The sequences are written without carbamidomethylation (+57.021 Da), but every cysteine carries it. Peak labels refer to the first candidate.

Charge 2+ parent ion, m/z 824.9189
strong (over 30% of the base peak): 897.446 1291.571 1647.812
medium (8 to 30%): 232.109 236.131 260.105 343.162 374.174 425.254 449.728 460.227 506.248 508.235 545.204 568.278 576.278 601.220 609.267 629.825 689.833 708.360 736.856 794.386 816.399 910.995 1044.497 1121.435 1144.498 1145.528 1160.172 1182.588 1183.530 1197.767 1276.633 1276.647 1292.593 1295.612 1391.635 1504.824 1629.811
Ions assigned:
y(11) 1276.633
parent-NH3++ 816.399
First choice: ALSTPLNTAELMEMK (0.60)
Precursor neutral mass: 1647.823 Da

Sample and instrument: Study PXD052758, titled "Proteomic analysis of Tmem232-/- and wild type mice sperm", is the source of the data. The sample was taken from Mus musculus. Enzyme: trypsin. Acquisition was done on timsTOF Pro. Processing: isotope clusters collapsed and converted to charge 1; other peaks left as measured.